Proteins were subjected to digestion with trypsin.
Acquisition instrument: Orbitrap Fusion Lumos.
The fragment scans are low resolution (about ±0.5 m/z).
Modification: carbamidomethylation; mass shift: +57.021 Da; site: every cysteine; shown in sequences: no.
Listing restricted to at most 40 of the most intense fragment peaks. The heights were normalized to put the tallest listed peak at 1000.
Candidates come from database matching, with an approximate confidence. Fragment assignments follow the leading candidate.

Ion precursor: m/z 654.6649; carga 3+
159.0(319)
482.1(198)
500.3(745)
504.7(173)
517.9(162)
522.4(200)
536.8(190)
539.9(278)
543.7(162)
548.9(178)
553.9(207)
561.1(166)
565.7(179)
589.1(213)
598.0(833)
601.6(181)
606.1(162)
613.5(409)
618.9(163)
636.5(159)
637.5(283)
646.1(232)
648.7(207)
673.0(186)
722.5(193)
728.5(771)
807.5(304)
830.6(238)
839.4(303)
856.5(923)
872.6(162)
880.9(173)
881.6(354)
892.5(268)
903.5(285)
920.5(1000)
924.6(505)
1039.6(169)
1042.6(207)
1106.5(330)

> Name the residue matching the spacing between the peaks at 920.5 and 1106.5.
The gap is 186.0, which matches tryptophan (W), residue mass 186.1.

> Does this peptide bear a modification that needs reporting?
None.

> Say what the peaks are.
y4 500.3; y5 613.5; y6 728.5; y7 856.5; y8 1042.6; y13^2 830.6; y14^2 880.9; y15^2 924.6; b7 807.5; b8 920.5; b9 1106.5; b9^2 553.9; parent-H2O^3 648.7; Imm-W 159.0

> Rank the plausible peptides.
NSTSRFNLWQDLPEVR, probability 0.99

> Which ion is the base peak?
m/z: 920.5 | Ion: b8 | Description: the first 8 residues (NSTSRFNL), charge 1+

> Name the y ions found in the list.
y4, y5, y6, y7, y8, y13, y14 and y15.

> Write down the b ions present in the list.
b7, b8 and b9.

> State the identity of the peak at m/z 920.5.
The ion observed at m/z 920.5 is b8. It represents the first 8 residues (NSTSRFNL), charge 1+.